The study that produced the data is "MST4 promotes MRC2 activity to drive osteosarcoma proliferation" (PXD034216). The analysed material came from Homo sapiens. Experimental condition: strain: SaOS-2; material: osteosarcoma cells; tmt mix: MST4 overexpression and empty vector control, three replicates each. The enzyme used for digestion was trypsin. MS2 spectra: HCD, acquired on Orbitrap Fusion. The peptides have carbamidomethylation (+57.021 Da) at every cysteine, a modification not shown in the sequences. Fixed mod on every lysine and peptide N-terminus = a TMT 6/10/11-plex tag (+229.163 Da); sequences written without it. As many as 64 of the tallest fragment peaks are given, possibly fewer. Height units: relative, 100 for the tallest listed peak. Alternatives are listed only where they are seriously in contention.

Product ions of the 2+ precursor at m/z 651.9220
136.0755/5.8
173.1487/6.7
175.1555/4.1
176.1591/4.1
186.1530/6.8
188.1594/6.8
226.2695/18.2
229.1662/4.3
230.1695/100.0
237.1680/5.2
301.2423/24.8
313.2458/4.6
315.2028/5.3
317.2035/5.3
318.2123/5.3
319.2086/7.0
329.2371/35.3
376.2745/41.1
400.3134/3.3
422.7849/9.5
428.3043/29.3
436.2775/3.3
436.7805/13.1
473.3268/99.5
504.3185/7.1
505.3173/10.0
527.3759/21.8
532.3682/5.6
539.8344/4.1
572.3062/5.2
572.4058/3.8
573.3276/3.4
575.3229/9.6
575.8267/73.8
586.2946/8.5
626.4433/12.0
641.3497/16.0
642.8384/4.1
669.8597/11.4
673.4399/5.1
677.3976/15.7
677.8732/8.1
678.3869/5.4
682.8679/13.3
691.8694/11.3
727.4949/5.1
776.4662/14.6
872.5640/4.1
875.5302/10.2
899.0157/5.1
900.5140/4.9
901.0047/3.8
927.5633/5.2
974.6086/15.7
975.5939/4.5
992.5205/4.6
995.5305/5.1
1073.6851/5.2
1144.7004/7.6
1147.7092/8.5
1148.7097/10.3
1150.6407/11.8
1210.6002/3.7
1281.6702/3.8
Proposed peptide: VVVVTAEK (secure)
Modified residues: only the fixed ones | Molecular formula: C54[13C]8H109N11[15N]2O16 | Mass error: -2.3 ppm | Backbone bonds with an ion: 7 of 7 | Order not shown by the fragments: none
What each peak is: 230.1695 [whole tag], 301.2423 [a1+], 329.2371 [b1+], 376.2745 [y1+], 400.3134 [a2+], 428.3043 [b2+], 505.3173 [y2+], 527.3759 [b3+], 626.4433 [b4+], 677.3976 [y4+], 727.4949 [b5+], 776.4662 [y5+], 875.5302 [y6+], 927.5633 [b7+], 974.6086 [y7+]